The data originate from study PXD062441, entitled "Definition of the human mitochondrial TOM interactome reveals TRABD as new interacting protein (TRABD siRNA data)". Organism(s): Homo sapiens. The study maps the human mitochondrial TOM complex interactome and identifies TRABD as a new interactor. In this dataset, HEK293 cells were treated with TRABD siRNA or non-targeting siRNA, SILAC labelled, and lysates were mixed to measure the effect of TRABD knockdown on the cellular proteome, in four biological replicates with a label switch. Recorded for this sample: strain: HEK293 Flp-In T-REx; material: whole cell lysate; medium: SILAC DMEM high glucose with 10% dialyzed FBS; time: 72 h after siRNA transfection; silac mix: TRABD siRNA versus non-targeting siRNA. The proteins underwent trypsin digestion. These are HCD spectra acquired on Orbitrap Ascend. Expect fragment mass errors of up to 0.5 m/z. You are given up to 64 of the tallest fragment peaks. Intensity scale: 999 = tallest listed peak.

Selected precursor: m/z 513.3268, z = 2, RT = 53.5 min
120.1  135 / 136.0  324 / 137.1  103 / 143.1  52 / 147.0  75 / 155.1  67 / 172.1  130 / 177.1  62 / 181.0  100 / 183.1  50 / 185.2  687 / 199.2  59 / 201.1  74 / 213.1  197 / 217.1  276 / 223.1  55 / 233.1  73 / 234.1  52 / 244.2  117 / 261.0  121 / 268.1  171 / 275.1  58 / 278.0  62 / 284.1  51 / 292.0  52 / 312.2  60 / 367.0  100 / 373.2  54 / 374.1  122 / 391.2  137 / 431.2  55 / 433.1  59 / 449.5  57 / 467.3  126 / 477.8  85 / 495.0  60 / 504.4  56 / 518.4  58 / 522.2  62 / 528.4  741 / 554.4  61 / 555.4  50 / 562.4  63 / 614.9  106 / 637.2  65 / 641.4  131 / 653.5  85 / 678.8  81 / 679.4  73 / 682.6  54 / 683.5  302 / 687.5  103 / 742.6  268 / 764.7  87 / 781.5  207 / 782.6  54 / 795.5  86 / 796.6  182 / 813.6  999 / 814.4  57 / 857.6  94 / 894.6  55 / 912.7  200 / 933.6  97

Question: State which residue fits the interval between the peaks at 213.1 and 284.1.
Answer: For a gap of 71.0, the match is alanine (A), with residue mass 71.0.

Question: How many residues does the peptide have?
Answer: Its length is 9 residues.

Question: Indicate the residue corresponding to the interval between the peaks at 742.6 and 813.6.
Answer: The peaks are 71.0 apart, matching alanine (A) with residue mass 71.0.

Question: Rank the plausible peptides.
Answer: IVATLPYIK(+8)
Conf.: near certain

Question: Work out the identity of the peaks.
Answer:
| m/z | ion |
|---|---|
| 155.1 | y1 |
| 268.1 | y2 |
| 431.2 | y3 |
| 528.4 | y4 |
| 641.4 | y5 |
| 742.6 | y6 |
| 813.6 | y7 |
| 912.7 | y8 |
| 213.1 | b2 |
| 284.1 | b3 |
| 795.5 | y7-H2O |
| 894.6 | y8-H2O |
| 185.2 | a2 |
| 504.4 | precursor-H2O²⁺ |
| 136.0 | imm. Y |
| 814.4 | y7+i |